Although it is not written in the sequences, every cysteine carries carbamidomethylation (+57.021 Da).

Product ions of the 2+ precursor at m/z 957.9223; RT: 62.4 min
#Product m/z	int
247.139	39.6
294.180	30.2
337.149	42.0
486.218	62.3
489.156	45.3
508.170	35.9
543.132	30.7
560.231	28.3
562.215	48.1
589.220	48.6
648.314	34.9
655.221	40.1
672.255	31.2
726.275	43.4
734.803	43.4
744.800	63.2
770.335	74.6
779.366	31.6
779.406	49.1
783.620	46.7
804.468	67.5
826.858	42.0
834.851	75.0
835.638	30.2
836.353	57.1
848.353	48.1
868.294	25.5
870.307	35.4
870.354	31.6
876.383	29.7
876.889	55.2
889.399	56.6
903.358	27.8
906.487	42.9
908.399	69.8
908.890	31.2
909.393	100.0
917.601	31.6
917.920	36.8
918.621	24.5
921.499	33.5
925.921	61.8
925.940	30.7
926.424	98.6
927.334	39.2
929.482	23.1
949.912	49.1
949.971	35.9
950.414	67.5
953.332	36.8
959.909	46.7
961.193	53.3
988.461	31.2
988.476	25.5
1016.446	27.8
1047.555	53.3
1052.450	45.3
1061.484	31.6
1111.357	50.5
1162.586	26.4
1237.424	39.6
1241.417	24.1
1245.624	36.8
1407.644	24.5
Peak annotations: 294.180 -> y2 +FK | 804.468 -> y6 | 1047.555 -> y8 +QD | 1162.586 -> y9 +D | 770.335 -> y12 2+ +DDM[+15.9949] | 834.851 -> y13 2+ +E | 908.399 -> y14 2+ +F | 247.139 -> b2 +VF | 868.294 -> b7 | 1241.417 -> b10-NH3 | 925.921 -> prec-CH4SO 2+ | 926.424 -> prec-CH4SO 2+ M+1
Proposed peptide: VFEDDM[+15.9949]DQDFLHLFK (confident, 99%)
PTMs: oxidation on M6 | Monoisotopic mass: 1913.8506 Da | Mass error: -10.7 ppm | Explained intensity: 23% | Bonds covered: 7 of 14

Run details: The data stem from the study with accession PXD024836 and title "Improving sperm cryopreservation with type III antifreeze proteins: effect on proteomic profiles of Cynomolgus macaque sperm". Experimental condition: organism: Macaca fascicularis; material: sperm. The proteins underwent trypsin digestion. Measurements were performed with timsTOF Pro as the instrument.